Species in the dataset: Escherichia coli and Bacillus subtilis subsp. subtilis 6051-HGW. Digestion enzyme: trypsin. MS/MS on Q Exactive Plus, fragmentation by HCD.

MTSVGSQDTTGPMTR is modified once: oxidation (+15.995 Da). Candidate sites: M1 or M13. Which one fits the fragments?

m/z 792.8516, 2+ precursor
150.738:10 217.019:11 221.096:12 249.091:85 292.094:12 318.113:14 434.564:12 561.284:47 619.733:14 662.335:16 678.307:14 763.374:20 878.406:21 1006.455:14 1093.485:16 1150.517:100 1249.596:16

The site is M1: M(ox)TSVGSQDTTGPMTR. Compatible with b2 at 249.091, y5 at 561.284 and y11 at 1150.517: M1. Not compatible: M13.

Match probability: 99%
Marked peaks:
y5: 561.28
y6: 662.34
y7: 763.37
y8: 878.41
y9: 1006.46
y10: 1093.49
y11: 1150.52
y12: 1249.60
b2: 249.09
b3-H2O: 318.11
a2: 221.10